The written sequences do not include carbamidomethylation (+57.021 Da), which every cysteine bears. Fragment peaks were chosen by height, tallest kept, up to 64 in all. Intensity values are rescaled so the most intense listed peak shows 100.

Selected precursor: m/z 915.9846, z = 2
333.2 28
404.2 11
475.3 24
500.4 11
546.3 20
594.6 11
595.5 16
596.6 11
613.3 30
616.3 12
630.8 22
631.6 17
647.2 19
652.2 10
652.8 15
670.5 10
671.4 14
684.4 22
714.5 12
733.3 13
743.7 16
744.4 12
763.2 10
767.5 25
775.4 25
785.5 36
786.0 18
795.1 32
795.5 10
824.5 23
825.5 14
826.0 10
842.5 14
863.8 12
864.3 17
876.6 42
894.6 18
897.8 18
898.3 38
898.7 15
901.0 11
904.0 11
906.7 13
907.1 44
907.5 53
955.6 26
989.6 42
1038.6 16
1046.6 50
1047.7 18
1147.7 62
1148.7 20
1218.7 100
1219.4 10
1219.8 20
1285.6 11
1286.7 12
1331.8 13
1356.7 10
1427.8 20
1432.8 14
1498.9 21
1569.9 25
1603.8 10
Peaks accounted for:
y3	333.2
y4	404.2
y5	475.3
y6	546.3
y7	647.2
y8	775.4
y9	876.6
y10	989.6
y11	1046.6
y12	1147.7
y13	1218.7
y14	1331.8
y15	1432.8
b5	500.4
b6	613.3
b7	684.4
b8	785.5
b9	842.5
b10	955.6
b13	1285.6
b14	1356.7
b15	1427.8
b16	1498.9
b17	1569.9
b8-H2O	767.5
b9-H2O	824.5
b11-H2O	1038.6
p-H2O^2	907.1
b9-H2O M+1	825.5
y11 M+1	1047.7
y12 M+1	1148.7
Peptide: AAQQTIATGLTQTAAAASR, 0.99
PTMs: none
Molecular formula: C75H131N25O28
Precursor error: -2.7 ppm
Matched intensity: 61%
Bonds covered: 14 of 18
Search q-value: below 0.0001
Protein's organism: Prymnesium parvum
Measured neutral mass: 1829.955 Da

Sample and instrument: Species: Prymnesium parvum. Sample conditions: strain: 12B1; material: lyophilized cell pellet; extract: tryptic peptides (urea/SDS lysate). Digestion was done with trypsin. Instrument used: Orbitrap Fusion. Fragmentation used: CID. MS2 resolution: low (0.5 m/z tolerance).